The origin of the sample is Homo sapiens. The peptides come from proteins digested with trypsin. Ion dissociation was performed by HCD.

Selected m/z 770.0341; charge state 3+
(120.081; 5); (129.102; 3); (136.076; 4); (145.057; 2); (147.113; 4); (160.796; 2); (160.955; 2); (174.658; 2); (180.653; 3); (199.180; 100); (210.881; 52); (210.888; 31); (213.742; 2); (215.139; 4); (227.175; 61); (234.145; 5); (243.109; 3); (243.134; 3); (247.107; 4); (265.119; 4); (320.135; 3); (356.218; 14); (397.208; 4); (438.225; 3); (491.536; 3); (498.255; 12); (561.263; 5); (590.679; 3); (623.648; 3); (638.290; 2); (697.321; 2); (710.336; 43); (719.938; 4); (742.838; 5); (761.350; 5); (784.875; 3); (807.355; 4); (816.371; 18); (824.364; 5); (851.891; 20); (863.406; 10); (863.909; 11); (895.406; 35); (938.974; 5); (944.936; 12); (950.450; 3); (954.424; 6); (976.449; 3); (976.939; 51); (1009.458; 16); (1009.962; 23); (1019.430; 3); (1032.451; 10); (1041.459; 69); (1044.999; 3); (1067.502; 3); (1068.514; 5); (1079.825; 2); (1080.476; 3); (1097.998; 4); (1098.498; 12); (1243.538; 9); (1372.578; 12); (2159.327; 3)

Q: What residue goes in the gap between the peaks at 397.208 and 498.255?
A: It works out to 101.047, which fits threonine (T) (residue mass 101.048).

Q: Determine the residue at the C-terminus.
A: Lysine, i.e. K.

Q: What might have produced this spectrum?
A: LLEYSAFM(ox)EVQRDPDTYSK
Estimated confidence: 0.99
Other candidates: none

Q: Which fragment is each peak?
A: y1 147.113, y2 234.145, y3 397.208, y4 498.255, y6 710.336, y12(2+) 742.838, y13(2+) 816.371, y14(2+) 851.891, y15(2+) 895.406, y16(2+) 976.939, y17(2+) 1041.459, y18(2+) 1097.998, b2 227.175, b3 356.218, y1-H2O 129.102, y7-H2O 807.355, y15-CH4SO(2+) 863.406, y16-CH4SO(2+) 944.936, y17-CH4SO(2+) 1009.458, y17-H2O(2+) 1032.451, a2 199.180, internal LE-CO 215.139, internal LE 243.134, internal TY-H2O 247.107, internal TY 265.119, F immonium 120.081, Y immonium 136.076, y15-CH4SO(2+) 13C 863.909, y17-CH4SO(2+) 13C 1009.962

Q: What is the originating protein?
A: Transcriptional enhancer factor TEF-5 (TEAD3, Q99594), residues 227 to 245.